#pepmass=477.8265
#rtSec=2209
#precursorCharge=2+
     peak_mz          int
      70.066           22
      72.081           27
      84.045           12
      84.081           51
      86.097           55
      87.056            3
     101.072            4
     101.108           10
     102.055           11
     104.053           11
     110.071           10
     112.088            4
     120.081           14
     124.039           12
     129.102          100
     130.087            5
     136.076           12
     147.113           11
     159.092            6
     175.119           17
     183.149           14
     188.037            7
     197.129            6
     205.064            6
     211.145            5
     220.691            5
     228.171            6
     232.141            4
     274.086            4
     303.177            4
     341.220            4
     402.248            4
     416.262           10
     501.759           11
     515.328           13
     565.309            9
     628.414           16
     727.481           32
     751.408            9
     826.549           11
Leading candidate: KVVLVLAGR - 99%
Theoretical neutral mass: 953.6386 Da
Matched intensity: 46%
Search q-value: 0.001
Protein: Large ribosomal subunit protein eL27 (RPL27, P61353)
Residues: 9-17
Organism: Homo sapiens
Specificity: one end was not made by the enzyme
Residues the ladder does not order: none
What each peak is:
72.081	immonium V
84.081	immonium K-NH3
86.097	immonium L/I
101.108	a1
112.088	immonium R-NH3
175.119	y1
211.145	b2-NH3
228.171	b2
232.141	y2
303.177	y3
341.220	internal VLAG
416.262	y4
515.328	y5
628.414	y6
727.481	y7
826.549	y8

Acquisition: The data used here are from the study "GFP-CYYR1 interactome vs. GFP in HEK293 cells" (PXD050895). Species of origin: Homo sapiens. Recorded for this sample: strain: HEK293; material: cell lysate; extract: GFP-Trap affinity pull-down. The digest was prepared with trypsin. The instrument was Q Exactive HF-X, and the fragmentation method was HCD.